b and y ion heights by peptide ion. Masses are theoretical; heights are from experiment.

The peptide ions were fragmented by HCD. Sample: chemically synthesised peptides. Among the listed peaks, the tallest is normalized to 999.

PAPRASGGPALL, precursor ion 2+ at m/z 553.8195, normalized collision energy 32
132.102	60	y1
169.097	190	b2
245.186	220	y2
347.685	160	b8²⁺
396.212	380	b9²⁺
413.276	20	y4
422.251	10	b4
431.730	979	b10²⁺
469.775	20	y10²⁺
488.272	110	b11²⁺
493.288	20	b5
580.320	30	b6
637.342	30	b7
694.363	529	b8
862.453	999	b10
938.542	230	y10
975.537	130	b11
1009.579	40	y11

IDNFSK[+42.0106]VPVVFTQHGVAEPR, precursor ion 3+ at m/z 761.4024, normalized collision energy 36
175.119	90	y1
229.118	270	b2
272.172	999	y2
343.161	370	b3
383.204	90	y7²⁺
401.214	30	y3
472.251	100	y4
490.230	30	b4
497.757	50	y9²⁺
571.291	160	y10²⁺
620.825	180	y11²⁺
628.341	480	y6
718.886	420	y13²⁺
747.367	20	b6
765.400	460	y7
768.420	30	y14²⁺
893.459	250	y8
994.506	410	y9
1141.575	480	y10
1240.643	280	y11
1339.712	90	y12
1436.765	649	y13
1535.833	30	y14

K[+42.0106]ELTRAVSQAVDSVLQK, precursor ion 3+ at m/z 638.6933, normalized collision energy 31
147.113	220	y1
275.171	210	y2
300.155	440	b2
335.698	130	b5²⁺
371.216	639	b6²⁺
388.255	360	y3
413.239	140	b3
420.751	330	b7²⁺
464.267	160	b8²⁺
487.324	60	y4
514.287	190	b4
528.296	310	b9²⁺
563.814	549	b10²⁺
574.356	300	y5
670.388	70	b5
689.383	959	y6
714.378	60	b13²⁺
741.425	430	b6
751.420	310	y14²⁺
788.451	839	y7
807.962	999	y15²⁺
840.494	529	b7
859.488	579	y8
872.484	300	y16²⁺
927.526	280	b8
987.547	80	y9
1055.584	230	b9
1074.579	310	y10
1126.621	350	b10

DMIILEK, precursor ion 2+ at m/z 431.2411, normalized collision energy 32
147.113	360	y1
247.075	549	b2
276.155	559	y2
360.159	100	b3
389.239	809	y3
502.324	899	y4
615.408	999	y5
746.448	20	y6

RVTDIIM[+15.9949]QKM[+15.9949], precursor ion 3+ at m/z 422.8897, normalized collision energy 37
166.053	80	y1
256.177	20	b2
294.148	100	y2
357.224	30	b3
422.207	30	y3
472.251	999	b4
506.246	20	y8²⁺
569.242	70	y4
585.336	250	b5
698.420	30	b6

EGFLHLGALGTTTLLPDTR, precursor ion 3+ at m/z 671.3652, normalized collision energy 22
244.627	60	y4²⁺
276.167	190	y2
301.169	40	y5²⁺
391.194	10	y3
408.235	40	y7²⁺
458.759	40	y8²⁺
469.758	10	b9²⁺
488.246	999	y4
498.269	20	b10²⁺
509.282	10	y9²⁺
548.793	70	b11²⁺
584.283	20	b5
599.317	50	b12²⁺
601.330	609	y5
649.841	190	b13²⁺
697.367	490	b6
706.383	240	b14²⁺
714.414	320	y6
762.925	170	b15²⁺
815.462	230	y7
825.425	40	b8
916.510	80	y8
938.509	60	b9
995.531	40	b10
1017.557	10	y9
1074.579	20	y10
1096.579	50	b11
1197.626	30	b12
1298.674	20	b13
1411.758	20	b14

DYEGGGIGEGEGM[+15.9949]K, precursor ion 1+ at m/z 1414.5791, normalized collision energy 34
147.113	96	y1
279.098	96	b2
294.148	115	y2
351.170	442	y3
408.140	96	b3
480.212	192	y4
522.183	77	b5
537.234	864	y5
579.205	461	b6
666.276	173	y6
692.289	288	b7
723.298	999	y7
749.310	154	b8
836.382	135	y8
878.353	115	b9
893.403	192	y9
935.374	77	b10
950.425	96	y10
1007.446	269	y11
1064.417	115	b11
1121.438	77	b12
1136.489	77	y12
1299.552	96	y13

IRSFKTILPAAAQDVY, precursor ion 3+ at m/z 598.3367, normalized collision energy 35
182.081	999	y1
270.192	40	b2
281.150	80	y2
357.224	10	b3
423.763	30	b7²⁺
480.305	80	b8²⁺
504.293	40	b4
528.832	50	b9²⁺
564.350	260	b10²⁺
599.869	480	b11²⁺
632.388	80	b5
635.388	240	b12²⁺
699.417	150	b13²⁺
733.436	30	b6
756.930	749	b14²⁺
806.464	20	b15²⁺
834.399	20	y8
846.520	140	b7
959.604	480	b8
1056.656	20	b9
1127.693	60	b10
1198.731	50	b11
1269.768	50	b12

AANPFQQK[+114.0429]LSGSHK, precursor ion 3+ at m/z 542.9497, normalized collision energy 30
143.081	230	b2
147.113	60	y1
257.124	100	b3
284.172	60	y2
314.674	20	y6²⁺
354.177	20	b4
371.204	30	y3
428.225	80	y4
435.743	20	y7²⁺
499.773	20	y8²⁺
501.246	40	b5
515.257	250	y5
563.802	50	y9²⁺
628.341	170	y6
637.336	150	y10²⁺
672.339	60	b12²⁺
685.862	999	y11²⁺
742.884	230	y12²⁺
757.363	30	b7
778.402	30	y13²⁺
870.479	50	y7
998.538	70	y8
999.501	30	b8
1126.596	40	y9

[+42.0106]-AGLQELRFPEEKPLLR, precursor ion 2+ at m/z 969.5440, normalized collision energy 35
171.076	30	b2
175.119	999	y1
284.160	539	b3
288.203	120	y2
401.287	30	y3
412.219	170	b4
491.290	30	y8²⁺
498.340	440	y4
541.262	380	b5
626.435	869	y5
642.875	80	y10²⁺
654.346	80	b6
699.417	649	y11²⁺
755.477	310	y6
763.938	50	y12²⁺
769.404	150	b13²⁺
810.447	400	b7
827.967	40	y13²⁺
884.520	60	y7
913.020	60	y15²⁺
957.515	250	b8
981.573	869	y8
1128.641	509	y9
1183.611	310	b10
1312.653	450	b11
1440.748	320	b12
1650.885	40	b14
1763.969	100	b15

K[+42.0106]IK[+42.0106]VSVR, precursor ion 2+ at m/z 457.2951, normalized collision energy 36
175.119	300	y1
274.187	180	y2
284.197	140	b2
315.700	20	y5²⁺
361.219	230	y3
372.242	10	y6²⁺
454.302	70	b3
460.288	300	y4
630.393	999	y5
743.477	320	y6

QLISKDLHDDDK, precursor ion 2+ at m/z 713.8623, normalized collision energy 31
147.113	406	y1
242.150	739	b2
262.140	791	y2
355.234	354	b3
377.167	385	y3
429.185	135	y7²⁺
492.194	406	y4
493.233	114	y8²⁺
525.783	73	b9²⁺
536.749	312	y9²⁺
593.291	250	y10²⁺
629.253	364	y5
640.810	208	b11²⁺
649.833	187	y11²⁺
685.388	104	b6
742.337	448	y6
798.472	52	b7
857.364	583	y7
935.531	62	b8
985.458	281	y8
1072.491	999	y9
1165.585	73	b10
1185.575	759	y10

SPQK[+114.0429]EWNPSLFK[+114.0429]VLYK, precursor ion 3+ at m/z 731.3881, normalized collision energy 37
147.113	789	y1
185.092	809	b2
310.176	889	y2
313.151	180	b3
423.260	430	y3
522.329	659	y4
555.289	340	b4
604.856	270	y9²⁺
684.331	410	b5
764.466	629	y5
870.410	360	b6
911.535	999	y6
984.453	340	b7
1024.619	659	y7
1111.651	420	y8
1208.704	589	y9
1322.747	110	y10

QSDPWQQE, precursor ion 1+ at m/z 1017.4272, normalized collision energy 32
148.060	240	y1
276.119	210	y2
331.125	300	b3
404.178	340	y3
428.178	190	b4
614.257	220	b5
687.310	999	y5
742.315	490	b6